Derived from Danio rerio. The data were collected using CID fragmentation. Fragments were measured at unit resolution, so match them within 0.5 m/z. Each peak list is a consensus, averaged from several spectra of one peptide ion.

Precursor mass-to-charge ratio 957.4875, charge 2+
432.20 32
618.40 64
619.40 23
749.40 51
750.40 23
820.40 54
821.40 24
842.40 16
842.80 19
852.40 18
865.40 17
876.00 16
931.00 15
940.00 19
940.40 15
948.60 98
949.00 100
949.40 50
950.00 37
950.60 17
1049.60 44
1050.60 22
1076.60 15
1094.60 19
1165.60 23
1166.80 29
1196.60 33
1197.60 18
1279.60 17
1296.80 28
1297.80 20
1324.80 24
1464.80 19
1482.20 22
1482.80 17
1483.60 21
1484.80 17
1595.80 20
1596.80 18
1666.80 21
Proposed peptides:
#1 VITFEQFTQAMGELATK - confident
PTMs: none; Formula: C86H136N20O27S
Marked peaks:
m/z 618.40: y6
m/z 820.40: y8
m/z 749.40: y7
m/z 1049.60: y10
m/z 1196.60: y11
m/z 432.20: y4
m/z 821.40: y8 isotope
m/z 1324.80: y12
m/z 750.40: y7 isotope
m/z 619.40: y6 isotope
m/z 1165.60: b10
m/z 1050.60: y10 isotope
m/z 1666.80: b15
m/z 1595.80: b14
m/z 1094.60: b9
m/z 1197.60: y11 isotope
m/z 1596.80: b14 isotope
m/z 1482.80: b13
m/z 865.40: b7
m/z 1279.60: b11-NH3
m/z 842.40: y15-H2O++
m/z 1076.60: b9-H2O